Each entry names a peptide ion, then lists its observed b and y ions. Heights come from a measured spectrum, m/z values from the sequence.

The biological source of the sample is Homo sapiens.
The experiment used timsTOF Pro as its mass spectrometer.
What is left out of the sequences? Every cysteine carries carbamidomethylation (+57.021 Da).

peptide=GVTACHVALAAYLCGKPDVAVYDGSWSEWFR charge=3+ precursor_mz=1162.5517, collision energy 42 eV
1381.66 66 "b26 2+"
1332.56 30 "y10"
1289.10 44 "y22 2+"
1216.59 24 "b23 2+"
1169.50 48 "y9"
1136.53 35 "y19 2+"
1077.55 72 "b21 2+"
1054.47 51 "y8"
992.49 60 "b19 2+"
980.50 38 "b10"
907.41 58 "y15 2+"
796.38 100 "b8"

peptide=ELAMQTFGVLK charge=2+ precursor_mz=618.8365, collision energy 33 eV
1107.62 68 "y10"
994.54 86 "y9"
977.48 88 "b9"
923.50 73 "y8"
792.46 76 "y7"
664.40 81 "y6"
573.27 59 "b5"
563.36 51 "y5"
416.29 76 "y4"
359.27 100 "y3"

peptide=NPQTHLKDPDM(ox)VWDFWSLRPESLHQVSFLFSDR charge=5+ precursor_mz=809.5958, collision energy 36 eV
1293.59 62 "b11"
1235.62 28 "y10"
1233.61 36 "y20 2+"
1098.56 6 "y9"
1009.53 42 "y17 2+"
970.50 100 "y8"
934.47 61 "b8"
871.43 71 "y7"
847.39 56 "b14 2+"
831.42 73 "y14 2+"
784.40 40 "y6"
691.35 44 "b6"
637.33 94 "y5"
618.31 71 "y10 2+"
549.78 7 "y9 2+"
524.25 52 "y4"
441.21 73 "b4"
340.16 66 "b3"

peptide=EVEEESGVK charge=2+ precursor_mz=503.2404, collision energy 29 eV
876.43 61 "y8"
777.36 98 "y7"
648.32 72 "y6"
519.28 67 "y5"
390.23 100 "y4"
303.20 73 "y3"

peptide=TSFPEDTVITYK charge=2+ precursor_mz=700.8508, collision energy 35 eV
1254.59 60 "b11"
1065.55 90 "y9"
968.49 100 "y8"
839.45 95 "y7"
724.42 45 "y6"
677.28 45 "b6"
623.38 53 "y5"
411.22 76 "y3"
310.18 81 "y2"

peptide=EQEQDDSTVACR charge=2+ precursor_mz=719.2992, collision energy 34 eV
1180.49 59 "y10"
1051.45 36 "y9"
933.34 30 "b8"
923.39 45 "y8"
808.36 66 "y7"
693.33 61 "y6"
606.30 29 "y5"
515.21 36 "b4"
505.26 51 "y4"
406.19 100 "y3"
387.15 58 "b3"

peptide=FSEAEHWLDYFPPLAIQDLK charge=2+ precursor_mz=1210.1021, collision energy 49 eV
1532.84 64 "y13"
1425.61 64 "b11"
1278.54 97 "b10"
1115.48 72 "b9"
994.59 64 "y9"
887.37 21 "b7"
701.29 60 "b6"
616.37 100 "y5"

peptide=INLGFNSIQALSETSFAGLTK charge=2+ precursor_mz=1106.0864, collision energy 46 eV
1666.86 17 "y16"
1465.79 39 "y14"
1352.71 43 "y13"
1224.65 53 "y12"
1171.65 75 "b11"
1153.61 40 "y11"
1058.56 74 "b10"
1040.53 72 "y10"
987.53 70 "b9"
953.49 42 "y9"
859.47 42 "b8"
824.45 41 "y8"
746.38 87 "b7"
723.40 67 "y7"
659.35 71 "b6"
636.37 41 "y6"
545.31 100 "b5"
418.27 33 "y4"

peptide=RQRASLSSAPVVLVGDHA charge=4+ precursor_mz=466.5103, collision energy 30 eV
1054.58 31 "b10"
957.52 22 "b9"
906.50 49 "y9"
887.49 47 "b17 2+"
886.49 51 "b8"
809.45 88 "y8"
799.45 100 "b7"
712.42 46 "b6"
453.76 79 "y9 2+"
443.75 94 "b8 2+"

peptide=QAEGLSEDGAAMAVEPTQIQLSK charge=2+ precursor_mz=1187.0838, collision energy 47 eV
1415.76 40 "y13"
1043.57 41 "y9"
958.41 91 "b10"
914.53 47 "y8"
716.43 67 "y6"
588.37 66 "y5"
347.23 100 "y3"

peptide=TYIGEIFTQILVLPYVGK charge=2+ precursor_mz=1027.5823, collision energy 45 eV
1676.96 4 "y15"
1619.94 3 "y14"
1491.85 3 "b13"
1490.90 3 "y13"
1378.76 8 "b12"
1377.81 12 "y12"
1279.69 3 "b11"
1230.75 15 "y11"
1166.61 9 "b10"
1129.70 12 "y10"
1053.53 12 "b9"
1001.64 21 "y9"
925.47 12 "b8"
888.56 31 "y8"
824.42 18 "b7"
775.47 21 "y7"
677.35 22 "b6"
676.40 63 "y6"
564.27 49 "b5"
563.32 100 "y5"
466.27 4 "y4"
435.22 10 "b4"
378.20 13 "b3"
303.20 6 "y3"
265.12 8 "b2"
204.13 13 "y2"

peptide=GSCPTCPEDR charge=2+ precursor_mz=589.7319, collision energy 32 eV
1034.40 17 "y8"
874.37 100 "y7"
777.32 36 "y6"
676.27 20 "y5"
663.22 5 "b6"
516.24 19 "y4"
402.14 12 "b4"
305.09 12 "b3"
290.15 15 "y2"